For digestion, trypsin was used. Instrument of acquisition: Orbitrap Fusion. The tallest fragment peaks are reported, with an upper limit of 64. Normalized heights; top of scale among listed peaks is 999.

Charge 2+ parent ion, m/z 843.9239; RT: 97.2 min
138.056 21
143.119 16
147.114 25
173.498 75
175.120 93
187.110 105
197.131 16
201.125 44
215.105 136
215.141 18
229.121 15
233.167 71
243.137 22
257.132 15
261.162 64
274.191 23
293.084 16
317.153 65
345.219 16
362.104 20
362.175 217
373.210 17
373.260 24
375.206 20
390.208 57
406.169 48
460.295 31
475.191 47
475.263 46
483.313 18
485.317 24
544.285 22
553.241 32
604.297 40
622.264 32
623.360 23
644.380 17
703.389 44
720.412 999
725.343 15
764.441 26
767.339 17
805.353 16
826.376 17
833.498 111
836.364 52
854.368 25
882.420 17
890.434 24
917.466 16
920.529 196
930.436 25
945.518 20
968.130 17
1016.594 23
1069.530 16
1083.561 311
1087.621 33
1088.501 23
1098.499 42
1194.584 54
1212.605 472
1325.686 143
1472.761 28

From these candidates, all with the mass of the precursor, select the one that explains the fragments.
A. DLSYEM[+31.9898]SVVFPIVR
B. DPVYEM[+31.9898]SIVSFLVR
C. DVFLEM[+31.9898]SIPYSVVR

Select C (DVFLEM[+31.9898]SIPYSVVR). Compare the matched b and y ions: 3 for A, 3 for B and 17 for C.

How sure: highly likely
Interpreted peaks: 175.120 [y1] | 187.110 [a2] | 201.125 [int(SI)] | 215.105 [b2] | 215.141 [int(LE-28)] | 233.167 [int(FL-28)] | 243.137 [int(LE)] | 261.162 [int(FL)] | 274.191 [y2] | 293.084 [int(EM[+31.9898])] | 362.175 [b3] | 373.260 [y3] | 390.208 [int(FLE)] | 406.169 [int(LEM[+31.9898])] | 460.295 [y4] | 475.263 [b4] | 553.241 [int(FLEM[+31.9898])] | 623.360 [y5] | 703.389 [y6-17] | 720.412 [y6] | 767.339 [b6] | 826.376 [a7] | 833.498 [y7] | 836.364 [b7-18] | 854.368 [b7] | 920.529 [y8] | 1083.561 [y9] | 1194.584 [y10-18] | 1212.605 [y10] | 1325.686 [y11] | 1472.761 [y12]